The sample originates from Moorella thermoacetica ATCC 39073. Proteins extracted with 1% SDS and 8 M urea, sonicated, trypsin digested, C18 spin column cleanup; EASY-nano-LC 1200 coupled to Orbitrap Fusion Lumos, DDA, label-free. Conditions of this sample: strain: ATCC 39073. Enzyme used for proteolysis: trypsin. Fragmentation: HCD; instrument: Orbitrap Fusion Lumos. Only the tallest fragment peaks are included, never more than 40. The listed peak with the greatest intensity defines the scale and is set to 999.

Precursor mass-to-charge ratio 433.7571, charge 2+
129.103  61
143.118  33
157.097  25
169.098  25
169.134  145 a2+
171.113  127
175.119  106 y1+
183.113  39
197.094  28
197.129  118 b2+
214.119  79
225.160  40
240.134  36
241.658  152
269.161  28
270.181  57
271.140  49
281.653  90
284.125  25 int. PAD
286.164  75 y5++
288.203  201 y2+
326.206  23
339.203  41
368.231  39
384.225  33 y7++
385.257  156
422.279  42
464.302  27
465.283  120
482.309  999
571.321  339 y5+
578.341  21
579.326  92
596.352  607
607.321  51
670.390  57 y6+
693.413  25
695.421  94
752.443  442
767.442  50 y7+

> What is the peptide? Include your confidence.
VPVPADIR (0.99)
Likely interfering peptide: LGVNPPIR/2 at m/z 433.27, with 171.113 -> b2+, 270.181 -> b3+, 385.257 -> y3+, 482.309 -> y4+, 596.352 -> y5+, 695.421 -> y6+, 752.443 -> y7+